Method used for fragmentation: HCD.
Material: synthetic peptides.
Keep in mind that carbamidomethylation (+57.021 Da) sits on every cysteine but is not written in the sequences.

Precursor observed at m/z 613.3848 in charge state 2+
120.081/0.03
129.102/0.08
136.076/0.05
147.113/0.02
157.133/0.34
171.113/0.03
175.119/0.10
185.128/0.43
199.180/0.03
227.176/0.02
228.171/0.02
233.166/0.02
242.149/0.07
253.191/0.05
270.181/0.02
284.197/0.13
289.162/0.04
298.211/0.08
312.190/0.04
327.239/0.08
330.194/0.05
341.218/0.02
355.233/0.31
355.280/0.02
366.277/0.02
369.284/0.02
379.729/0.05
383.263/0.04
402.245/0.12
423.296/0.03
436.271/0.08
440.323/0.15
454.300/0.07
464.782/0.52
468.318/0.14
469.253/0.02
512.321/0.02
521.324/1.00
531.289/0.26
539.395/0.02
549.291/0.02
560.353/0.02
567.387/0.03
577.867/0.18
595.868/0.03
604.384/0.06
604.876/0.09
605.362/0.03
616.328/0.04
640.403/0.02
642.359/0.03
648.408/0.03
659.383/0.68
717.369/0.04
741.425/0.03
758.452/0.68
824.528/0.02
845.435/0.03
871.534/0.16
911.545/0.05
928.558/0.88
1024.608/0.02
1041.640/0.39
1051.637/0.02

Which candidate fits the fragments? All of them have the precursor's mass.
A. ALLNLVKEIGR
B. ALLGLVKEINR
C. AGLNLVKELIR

B, sequence ALLGLVKEINR. Matched b and y ions: 9 for A, 21 for B and 4 for C.

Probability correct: 0.99
Peak identities: 521.324 -> y9^2 | 928.558 -> y8 | 758.452 -> y6 | 659.383 -> y5 | 464.782 -> y8^2 | 185.128 -> b2 | 1041.640 -> y9 | 157.133 -> a2 | 355.233 -> b4 | 531.289 -> y4 | 577.867 -> y10^2 | 871.534 -> y7 | 440.323 -> a5 | 468.318 -> b5 | 284.197 -> int(LLG) | 402.245 -> y3 | 175.119 -> y1 | 604.876 -> precursor-NH3^2 | 298.211 -> b3 | 436.271 -> y7^2 | 327.239 -> a4 | 604.384 -> precursor-H2O^2 | 379.729 -> y6^2 | 330.194 -> y5^2 | 289.162 -> y2 | 383.263 -> int(LGLV) | 642.359 -> y5-NH3 | 741.425 -> y6-NH3 | 171.113 -> int(LG) | 567.387 -> b6 | 199.180 -> int(LL-CO) | 1024.608 -> y9-NH3 | 539.395 -> a6 | 270.181 -> int(GLV) | 512.321 -> y9-H2O^2 | 824.528 -> b8 | 228.171 -> int(VK) | 227.176 -> int(LL)